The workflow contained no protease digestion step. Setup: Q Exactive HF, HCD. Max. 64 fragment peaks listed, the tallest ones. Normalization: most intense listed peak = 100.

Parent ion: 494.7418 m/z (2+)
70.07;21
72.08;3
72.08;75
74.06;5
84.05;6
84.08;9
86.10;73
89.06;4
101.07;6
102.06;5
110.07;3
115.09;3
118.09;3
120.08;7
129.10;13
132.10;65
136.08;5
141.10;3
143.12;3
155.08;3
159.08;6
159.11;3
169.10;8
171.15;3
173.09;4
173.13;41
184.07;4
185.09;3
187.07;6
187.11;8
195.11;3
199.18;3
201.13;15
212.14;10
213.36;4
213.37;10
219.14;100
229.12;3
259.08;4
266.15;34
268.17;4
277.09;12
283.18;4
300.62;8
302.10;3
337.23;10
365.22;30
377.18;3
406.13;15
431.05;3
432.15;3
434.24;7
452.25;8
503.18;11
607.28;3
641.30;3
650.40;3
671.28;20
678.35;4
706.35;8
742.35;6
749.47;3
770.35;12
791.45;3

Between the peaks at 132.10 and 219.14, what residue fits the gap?
Spacing 87.04 -> serine (S), residue mass 87.03.

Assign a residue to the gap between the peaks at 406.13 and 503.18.
The gap equals 97.05 and corresponds to proline (P), which has a residue mass of 97.05.

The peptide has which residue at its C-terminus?
Leucine or isoleucine, written L/I.

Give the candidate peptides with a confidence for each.
- M[Oxidation]EEPPAVSL (prob. 99%)

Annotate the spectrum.
132.10 (y1) | 219.14 (y2) | 277.09 (b2) | 406.13 (b3) | 503.18 (b4) | 671.28 (b6) | 770.35 (b7) | 201.13 (y2-H2O) | 259.08 (b2-H2O) | 607.28 (b6-CH4SO) | 706.35 (b7-CH4SO) | 742.35 (a7) | 141.10 (int. PA-CO) | 159.11 (int. VS-CO) | 169.10 (int. PA) | 187.11 (int. VS) | 195.11 (int. PP) | 266.15 (int. PPA) | 268.17 (int. PAV) | 365.22 (int. PPAV) | 452.25 (int. PPAVS) | 70.07 (immonium P) | 72.08 (immonium V) | 84.05 (immonium E-H2O) | 86.10 (immonium L/I) | 102.06 (immonium E)